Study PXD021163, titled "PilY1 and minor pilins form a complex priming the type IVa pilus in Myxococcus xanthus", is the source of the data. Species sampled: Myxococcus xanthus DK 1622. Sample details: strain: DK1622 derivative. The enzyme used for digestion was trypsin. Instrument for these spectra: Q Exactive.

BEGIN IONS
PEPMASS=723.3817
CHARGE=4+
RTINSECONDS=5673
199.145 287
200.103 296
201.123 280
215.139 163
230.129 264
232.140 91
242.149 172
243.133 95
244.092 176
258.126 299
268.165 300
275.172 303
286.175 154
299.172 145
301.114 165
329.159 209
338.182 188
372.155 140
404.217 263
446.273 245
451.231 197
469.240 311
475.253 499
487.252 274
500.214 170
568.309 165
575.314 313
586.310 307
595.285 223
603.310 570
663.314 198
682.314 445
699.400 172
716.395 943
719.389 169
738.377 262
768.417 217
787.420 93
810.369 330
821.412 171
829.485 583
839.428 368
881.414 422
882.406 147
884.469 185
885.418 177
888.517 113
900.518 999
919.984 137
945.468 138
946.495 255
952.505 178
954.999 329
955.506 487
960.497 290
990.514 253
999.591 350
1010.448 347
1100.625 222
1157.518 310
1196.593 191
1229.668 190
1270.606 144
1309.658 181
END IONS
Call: AGASTVVISYAGNEAAAQETVALLQAEGAK 90%
Formula: C124H204N34O45 | Organism: Myxococcus xanthus | Precursor neutral mass: 2889.498 Da
Marked peaks:
b3: 200.10
y2-NH3: 201.12
internal LQ: 242.15
internal NE: 244.09
y3: 275.17
internal GNE: 301.11
internal AGNE: 372.16
y4: 404.22
b6-H2O: 469.24
y5: 475.25
b6: 487.25
b7-H2O: 568.31
b7: 586.31
y6: 603.31
b8: 699.40
y7: 716.40
b9-H2O: 768.42
y8: 829.49
y9: 900.52
y10: 999.59
y11: 1100.63
y12: 1229.67
Another precursor seems to contribute: VVSLPSWELFEAQSQEYR/3 at m/z 723.36, with b2 199.15, b3 286.18, y2 338.18, y4 595.29, y5 682.31, y7 881.41, y9 1157.52, y10 1270.61